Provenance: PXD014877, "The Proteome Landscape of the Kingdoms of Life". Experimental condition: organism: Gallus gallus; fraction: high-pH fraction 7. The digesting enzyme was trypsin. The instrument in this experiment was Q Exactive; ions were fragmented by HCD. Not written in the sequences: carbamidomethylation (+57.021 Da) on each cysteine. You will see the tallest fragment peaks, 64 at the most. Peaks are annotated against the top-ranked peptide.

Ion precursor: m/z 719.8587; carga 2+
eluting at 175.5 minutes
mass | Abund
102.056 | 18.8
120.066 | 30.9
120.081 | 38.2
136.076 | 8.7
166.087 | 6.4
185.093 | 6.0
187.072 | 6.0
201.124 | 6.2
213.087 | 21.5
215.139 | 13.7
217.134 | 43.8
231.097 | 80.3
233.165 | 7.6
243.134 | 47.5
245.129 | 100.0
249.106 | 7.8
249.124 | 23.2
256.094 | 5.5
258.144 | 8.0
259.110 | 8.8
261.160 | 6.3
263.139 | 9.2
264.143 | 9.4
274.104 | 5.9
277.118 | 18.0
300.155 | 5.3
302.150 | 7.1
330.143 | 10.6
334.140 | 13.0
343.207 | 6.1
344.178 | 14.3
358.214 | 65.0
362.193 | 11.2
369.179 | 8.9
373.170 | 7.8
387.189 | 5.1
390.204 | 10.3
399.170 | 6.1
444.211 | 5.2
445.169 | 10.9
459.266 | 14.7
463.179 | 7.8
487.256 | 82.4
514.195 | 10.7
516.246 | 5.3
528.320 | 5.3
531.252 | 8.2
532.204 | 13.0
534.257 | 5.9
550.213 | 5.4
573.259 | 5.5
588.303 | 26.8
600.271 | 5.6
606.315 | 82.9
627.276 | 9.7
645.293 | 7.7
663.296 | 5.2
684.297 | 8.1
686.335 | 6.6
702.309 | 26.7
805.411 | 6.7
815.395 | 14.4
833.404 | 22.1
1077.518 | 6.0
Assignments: [(120.066, "y1 +T"), (249.106, "y2 +E"), (362.193, "y3 +L"), (606.315, "y5 +PF"), (277.118, "b2 +EF"), (463.179, "b4 +AD"), (550.213, "b5 +S"), (663.296, "b6 +L"), (833.404, "b8 +GI"), (1077.518, "b10 +PF"), (231.097, "y2-H2O"), (344.178, "y3-H2O"), (588.303, "y5-H2O"), (259.110, "b2-H2O"), (330.143, "b3-H2O"), (445.169, "b4-H2O"), (532.204, "b5-H2O"), (645.293, "b6-H2O"), (702.309, "b7-H2O"), (815.395, "b8-H2O"), (102.056, "a1"), (249.124, "a2"), (805.411, "a8"), (187.072, "internal AD"), (201.124, "internal SL"), (215.139, "internal LE-CO"), (217.134, "internal PF-CO"), (233.165, "internal FL-CO"), (243.134, "internal LE"), (245.129, "internal PF"), (256.094, "internal ADS-H2O"), (258.144, "internal SLG"), (261.160, "internal FL"), (274.104, "internal ADS"), (334.140, "internal FAD"), (358.214, "internal IPF"), (373.170, "internal DSLG"), (387.189, "internal ADSL"), (390.204, "internal FLE"), (487.256, "internal PFLE"), (120.081, "Imm-F")]
Proposed sequence: EFADSLGIPFLET
Conf.: very strong
Lower-ranked matches: none found
Mods: none
Monoisotopic mass: 1437.7028 Da
Observed mass: 1437.703 Da